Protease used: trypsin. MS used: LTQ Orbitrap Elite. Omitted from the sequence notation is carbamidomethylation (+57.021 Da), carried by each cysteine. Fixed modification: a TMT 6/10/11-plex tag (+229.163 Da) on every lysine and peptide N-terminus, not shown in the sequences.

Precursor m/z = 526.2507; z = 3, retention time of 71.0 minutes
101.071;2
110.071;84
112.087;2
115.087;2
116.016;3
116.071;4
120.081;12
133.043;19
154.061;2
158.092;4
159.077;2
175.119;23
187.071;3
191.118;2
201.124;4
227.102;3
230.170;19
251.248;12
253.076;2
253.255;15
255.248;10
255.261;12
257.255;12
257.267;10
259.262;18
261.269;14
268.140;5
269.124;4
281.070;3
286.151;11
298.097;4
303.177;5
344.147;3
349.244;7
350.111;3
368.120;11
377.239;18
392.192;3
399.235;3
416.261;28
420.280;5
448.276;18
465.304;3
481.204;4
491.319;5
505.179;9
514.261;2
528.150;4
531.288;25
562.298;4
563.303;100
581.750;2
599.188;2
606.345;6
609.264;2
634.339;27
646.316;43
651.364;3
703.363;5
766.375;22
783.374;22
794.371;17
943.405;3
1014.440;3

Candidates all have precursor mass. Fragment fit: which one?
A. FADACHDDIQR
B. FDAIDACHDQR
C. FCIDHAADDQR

Choice A (FADACHDDIQR). Number of matched b and y ions: 14 for A, 5 for B and 3 for C.

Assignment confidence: 99%
Peak assignments: 101.071 is Q immonium, 110.071 is H immonium, 112.087 is R-NH3 immonium, 120.081 is F immonium, 133.043 is C(cam) immonium, 158.092 is y1-NH3+, 159.077 is int AD-CO, 175.119 is y1+, 187.071 is int AD, 230.170 is cleaved tag, 286.151 is y2-NH3+, 298.097 is int CH, 303.177 is y2+, 344.147 is int DDI, 349.244 is a1+, 368.120 is int HDD, 377.239 is b1+, 392.192 is y6++, 399.235 is y3-NH3+, 416.261 is y3+, 420.280 is a2+, 448.276 is b2+, 481.204 is int HDDI, 514.261 is y4-NH3+, 528.150 is int CHDD, 531.288 is y4+, 563.303 is b3+, 606.345 is a4+, 634.339 is b4+, 646.316 is y5+, 766.375 is a5+, 783.374 is y6+, 794.371 is b5+, 943.405 is y7+, 1014.440 is y8+